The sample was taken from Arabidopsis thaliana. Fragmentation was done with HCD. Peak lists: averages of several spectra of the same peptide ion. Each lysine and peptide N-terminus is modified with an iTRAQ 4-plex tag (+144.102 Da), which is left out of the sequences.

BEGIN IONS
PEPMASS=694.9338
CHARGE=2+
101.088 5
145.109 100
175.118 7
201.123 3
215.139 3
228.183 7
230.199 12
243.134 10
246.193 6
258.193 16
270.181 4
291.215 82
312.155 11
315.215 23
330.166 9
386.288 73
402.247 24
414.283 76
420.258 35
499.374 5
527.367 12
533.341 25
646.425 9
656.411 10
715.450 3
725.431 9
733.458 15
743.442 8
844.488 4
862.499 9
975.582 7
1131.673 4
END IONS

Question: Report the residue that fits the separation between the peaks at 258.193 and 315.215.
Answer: Gap 57.022: glycine (G), residue mass 57.021.

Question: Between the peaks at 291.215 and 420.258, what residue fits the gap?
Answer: The interval measures 129.043 and matches glutamate (E), residue mass 129.043.

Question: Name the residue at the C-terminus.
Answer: K (lysine).

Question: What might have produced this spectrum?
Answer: IGVIESLLEK
Confidence: 99%

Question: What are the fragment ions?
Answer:
145.109 intact tag
201.123 internal SL
215.139 internal IE-CO
230.199 a1
243.134 internal IE
258.193 b1
270.181 internal GVI
291.215 y1
312.155 internal IES-H2O
315.215 b2
330.166 internal IES
386.288 a3
402.247 y2-H2O
414.283 b3
420.258 y2
499.374 a4
527.367 b4
533.341 y3
646.425 y4
656.411 b5
715.450 y5-H2O
725.431 b6-H2O
733.458 y5
743.442 b6
844.488 y6-H2O
862.499 y6
975.582 y7
1131.673 y9

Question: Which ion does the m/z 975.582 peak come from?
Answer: The ion observed at m/z 975.582 is y7. It represents the last 7 residues (IESLLEK), charge 1+.

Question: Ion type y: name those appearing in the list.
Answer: y1, y2, y3, y4, y5, y6, y7 and y9.